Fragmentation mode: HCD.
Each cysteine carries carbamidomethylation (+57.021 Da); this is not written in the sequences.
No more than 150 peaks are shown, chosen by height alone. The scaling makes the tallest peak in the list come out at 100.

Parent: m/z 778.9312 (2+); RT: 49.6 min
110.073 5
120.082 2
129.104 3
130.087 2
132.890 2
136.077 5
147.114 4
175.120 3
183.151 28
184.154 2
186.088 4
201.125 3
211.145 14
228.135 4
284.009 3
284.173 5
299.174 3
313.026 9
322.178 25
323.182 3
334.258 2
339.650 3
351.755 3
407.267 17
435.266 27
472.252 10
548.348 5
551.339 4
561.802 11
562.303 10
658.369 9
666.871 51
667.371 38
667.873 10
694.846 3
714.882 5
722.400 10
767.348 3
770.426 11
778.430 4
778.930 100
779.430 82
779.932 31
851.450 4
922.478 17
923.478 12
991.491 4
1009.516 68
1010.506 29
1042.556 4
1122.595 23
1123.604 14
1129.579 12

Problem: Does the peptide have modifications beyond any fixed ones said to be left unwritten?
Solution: Yes, record cyclisation to pyroglutamate on the N-terminus.

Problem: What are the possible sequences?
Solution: (-17.03)-QIPIISAEHLTSHK, probability 99%

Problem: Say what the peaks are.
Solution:
immonium H	110.073
y(1)-H2O	129.104
y(1)-NH3	130.087
y(1)	147.114
internal-IP-CO	183.151
internal-IP-CO M+1	184.154
internal-IS	201.125
internal-IP	211.145
y(2)	284.173
b(3)	322.178
b(3) M+1	323.182
a(4)	407.267
b(4)	435.266
y(4)	472.252
b(5)	548.348
y(10)++	561.802
y(10)++ M+1	562.303
y(12)++	666.871
y(12)++ M+1	667.371
y(12)++ M+2	667.873
y(6)	722.400
precursor++	778.930
precursor++ M+1	779.430
precursor++ M+2	779.932
y(7)	851.450
y(8)	922.478
y(8) M+1	923.478
y(9)	1009.516
y(10)	1122.595
y(10) M+1	1123.604

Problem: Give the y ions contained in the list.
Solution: y1, y2, y4, y6, y7, y8, y9, y10 and y12.

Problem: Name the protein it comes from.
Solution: Muscleblind-like protein 1 (MBNL1, Q9NR56), residues 370 to 383.

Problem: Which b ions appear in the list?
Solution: b3, b4 and b5.

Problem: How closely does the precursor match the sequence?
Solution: Error in ppm: +7.7 (calculated m/z 778.9252).